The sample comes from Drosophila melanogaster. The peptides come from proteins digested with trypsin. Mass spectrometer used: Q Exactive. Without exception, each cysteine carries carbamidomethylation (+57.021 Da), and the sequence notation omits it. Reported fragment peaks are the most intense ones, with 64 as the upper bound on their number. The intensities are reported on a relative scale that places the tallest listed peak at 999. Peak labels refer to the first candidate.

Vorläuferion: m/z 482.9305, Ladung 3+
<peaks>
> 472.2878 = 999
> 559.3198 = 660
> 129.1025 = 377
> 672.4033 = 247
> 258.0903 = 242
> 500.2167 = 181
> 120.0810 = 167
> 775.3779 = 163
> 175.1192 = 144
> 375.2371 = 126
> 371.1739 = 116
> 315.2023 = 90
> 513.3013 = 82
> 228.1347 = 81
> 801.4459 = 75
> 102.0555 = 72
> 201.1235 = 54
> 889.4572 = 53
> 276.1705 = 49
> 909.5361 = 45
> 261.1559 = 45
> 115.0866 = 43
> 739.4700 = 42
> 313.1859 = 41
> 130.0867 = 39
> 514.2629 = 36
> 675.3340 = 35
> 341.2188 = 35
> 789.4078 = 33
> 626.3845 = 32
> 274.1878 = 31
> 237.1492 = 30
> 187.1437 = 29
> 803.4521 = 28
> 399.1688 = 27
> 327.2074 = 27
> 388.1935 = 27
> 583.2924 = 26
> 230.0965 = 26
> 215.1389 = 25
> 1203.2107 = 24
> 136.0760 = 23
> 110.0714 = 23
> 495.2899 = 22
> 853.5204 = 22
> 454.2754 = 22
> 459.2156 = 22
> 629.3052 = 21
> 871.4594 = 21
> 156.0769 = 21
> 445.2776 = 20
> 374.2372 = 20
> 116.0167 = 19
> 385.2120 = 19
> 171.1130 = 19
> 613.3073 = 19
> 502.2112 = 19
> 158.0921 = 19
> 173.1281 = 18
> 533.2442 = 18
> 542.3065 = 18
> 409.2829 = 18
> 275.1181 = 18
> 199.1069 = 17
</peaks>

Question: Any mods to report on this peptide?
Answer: No, nothing to report.

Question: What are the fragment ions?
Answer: 175.1192 -> y1, 274.1878 -> y2, 375.2371 -> y3, 472.2878 -> y4, 559.3198 -> y5, 672.4033 -> y6, 801.4459 -> y7, 276.1705 -> b2, 775.3779 -> b6, 388.1935 -> b6++, 158.0921 -> y1-NH3, 454.2754 -> y4-H2O, 228.1347 -> y4-NH3++, 629.3052 -> b5-NH3, 171.1130 -> int. PT-CO, 173.1281 -> int. IS-CO, 199.1069 -> int. PT, 201.1235 -> int. IS, 230.0965 -> int. PC-CO, 258.0903 -> int. PC, 371.1739 -> int. PCL, 500.2167 -> int. PCLE, 102.0555 -> imm. E, 120.0810 -> imm. F

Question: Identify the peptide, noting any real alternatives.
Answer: FKPCLEISPTVR (0.99)
Looks chimeric with: TTANAVTLDDALGGK, 3+, precursor 482.92. Ions: 261.1559 -> y3, 374.2372 -> y4, 445.2776 -> y5, 675.3340 -> y7, 889.4572 -> y9